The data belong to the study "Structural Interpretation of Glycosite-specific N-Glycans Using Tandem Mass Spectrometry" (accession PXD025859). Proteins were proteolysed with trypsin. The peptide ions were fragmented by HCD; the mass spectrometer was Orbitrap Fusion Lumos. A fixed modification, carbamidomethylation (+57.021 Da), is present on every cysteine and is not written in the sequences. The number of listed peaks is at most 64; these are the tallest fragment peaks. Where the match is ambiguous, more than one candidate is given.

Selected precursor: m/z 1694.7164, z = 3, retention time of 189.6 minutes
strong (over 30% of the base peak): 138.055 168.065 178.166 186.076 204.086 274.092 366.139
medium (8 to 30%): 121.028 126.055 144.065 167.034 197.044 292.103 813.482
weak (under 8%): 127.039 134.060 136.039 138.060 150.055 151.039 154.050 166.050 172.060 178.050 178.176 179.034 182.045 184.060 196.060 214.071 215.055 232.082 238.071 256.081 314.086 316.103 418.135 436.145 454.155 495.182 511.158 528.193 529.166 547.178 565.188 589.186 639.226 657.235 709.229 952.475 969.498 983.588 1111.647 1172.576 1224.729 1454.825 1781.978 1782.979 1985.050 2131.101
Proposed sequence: NN(HexNAc5Hex6Fuc1NeuAc4)VTEIQGIPGAASGLIK selected as M+2
Estimated confidence: probable
Other possibilities: none found
Modifications: an N-glycan of composition HexNAc5Hex6Fuc1NeuAc4 on N2; Formula: C203H335N31O117; Cleavages seen: 5 of 17
Marked peaks:
ox HexNAc fragment 138.055
ox HexNAc fragment 144.065
ox HexNAc-2H2O 168.065
ox HexNAc-H2O 186.076
ox HexNAc 204.086
ox NeuAc-H2O 274.092
ox NeuAc 292.103
ox HexHexNAc 366.139
ox Hex2HexNAc 528.193
ox HexHexNAcNeuAc 657.235
y9 813.482
b9-NH3 952.475
b9 969.498
y11 983.588
y12 1111.647
y13 1224.729
y15 1454.825
Y0 1781.978
Y0 iso1 1782.979
Y1 1985.050
Y1+Fuc 2131.101